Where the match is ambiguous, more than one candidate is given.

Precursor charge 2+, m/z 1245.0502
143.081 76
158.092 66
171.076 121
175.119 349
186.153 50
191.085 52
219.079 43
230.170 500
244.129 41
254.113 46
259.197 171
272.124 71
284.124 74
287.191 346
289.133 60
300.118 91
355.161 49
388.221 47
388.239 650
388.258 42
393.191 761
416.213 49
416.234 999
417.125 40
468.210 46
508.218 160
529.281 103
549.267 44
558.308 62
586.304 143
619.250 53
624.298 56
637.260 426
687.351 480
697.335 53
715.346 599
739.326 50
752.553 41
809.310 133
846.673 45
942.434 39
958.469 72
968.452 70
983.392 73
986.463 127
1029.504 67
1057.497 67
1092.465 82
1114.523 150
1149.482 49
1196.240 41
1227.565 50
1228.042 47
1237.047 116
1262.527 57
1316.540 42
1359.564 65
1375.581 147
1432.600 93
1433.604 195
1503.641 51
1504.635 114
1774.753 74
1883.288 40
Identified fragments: 175.119 = y1+ +R | 393.191 = y3+ +SM | 508.218 = y4+ +D | 637.260 = y5+ +E | 809.310 = y7+ +GD | 1092.465 = y10+ +PSV | 1149.482 = y11+ +G | 1262.527 = y12+ +P[+15.9949] | 1375.581 = y13+ +P[+15.9949] | 1432.600 = y14+ +G | 1503.641 = y15+ +A | 1774.753 = y18+ +P[+15.9949]GT | 287.191 = b1+ +[+229.1629]-G | 416.234 = b2+ +E | 529.281 = b3+ +P[+15.9949] | 586.304 = b4+ +G | 715.346 = b5+ +E | 986.463 = b8+ +P[+15.9949]GT | 1057.497 = b9+ +A | 1114.523 = b10+ +G | 1227.565 = b11+ +P[+15.9949] | 158.092 = y1-NH3+ | 289.133 = y2-NH3+ | 619.250 = y5-H2O+ | 697.335 = b5-H2O+ | 968.452 = b8-H2O+ | 259.197 = a1+ | 388.239 = a2+ | 558.308 = a4+ | 687.351 = a5+ | 958.469 = a8+ | 1029.504 = a9+ | 143.081 = internal P[+15.9949]G-CO | 171.076 = internal P[+15.9949]G | 191.085 = internal SM-CO | 219.079 = internal SM | 244.129 = internal SVG | 254.113 = internal P[+15.9949]GT-H2O | 272.124 = internal P[+15.9949]GT | 284.124 = internal GP[+15.9949]P[+15.9949] | 300.118 = internal EP[+15.9949]G | 355.161 = internal AGP[+15.9949]P[+15.9949] | 417.125 = internal GDED | 468.210 = internal P[+15.9949]P[+15.9949]GPS | 230.170 = tag ion
Peptide call: [+229.1629]-GEP[+15.9949]GEP[+15.9949]GTAGP[+15.9949]P[+15.9949]GPSVGDEDSMR (confidence 75%)
Neutral mass: 2488.086 Da

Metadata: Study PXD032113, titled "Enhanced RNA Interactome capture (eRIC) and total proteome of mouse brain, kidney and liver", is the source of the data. Sample species: Mus musculus. Sample conditions: strain: C57BL/6J; genotype: wild type. Proteolysis: trypsin. Instrument: Orbitrap Fusion Lumos.